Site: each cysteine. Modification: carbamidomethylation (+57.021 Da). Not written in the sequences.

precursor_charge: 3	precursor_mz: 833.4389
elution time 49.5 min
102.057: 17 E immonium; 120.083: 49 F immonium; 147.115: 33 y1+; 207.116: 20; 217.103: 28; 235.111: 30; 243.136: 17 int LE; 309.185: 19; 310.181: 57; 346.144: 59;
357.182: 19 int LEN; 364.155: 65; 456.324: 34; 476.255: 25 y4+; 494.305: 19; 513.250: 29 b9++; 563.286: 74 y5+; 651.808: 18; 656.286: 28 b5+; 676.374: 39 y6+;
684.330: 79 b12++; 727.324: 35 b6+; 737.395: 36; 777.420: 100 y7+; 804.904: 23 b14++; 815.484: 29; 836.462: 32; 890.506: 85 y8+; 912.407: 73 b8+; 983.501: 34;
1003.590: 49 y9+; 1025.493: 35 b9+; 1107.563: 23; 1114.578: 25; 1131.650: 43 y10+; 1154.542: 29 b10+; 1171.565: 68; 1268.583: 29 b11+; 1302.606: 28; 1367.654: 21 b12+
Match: HFNQEAGQLENVQLITISNNTK (0.99)
PTMs: none; Formula: C107H172N32O37; Intensity explained: 60%; Bond coverage: 14 of 21; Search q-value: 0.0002; Precursor neutral mass: 2497.295 Da; Residues the ladder does not order: H1-E5, G7-Q8, N19-T21
Another precursor seems to contribute: FSEMGMM[Oxidation]VNEAIYK (2+, m/z 833.38): b2+ (235.111) | y2+ (310.181) | b3+ (364.155) | y4+ (494.305) | y6+ (737.395) | y7+ (836.462) | y8+ (983.501) | y10+ (1171.565) | y11+ (1302.606)

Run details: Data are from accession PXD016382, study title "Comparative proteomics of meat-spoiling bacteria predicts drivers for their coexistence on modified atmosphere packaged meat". Sample conditions: material: bacterial cells; medium: meat simulation medium; time: exponential growth phase. Digest: trypsin. Tandem mass spectra were obtained on Q Exactive HF-X by means of HCD fragmentation.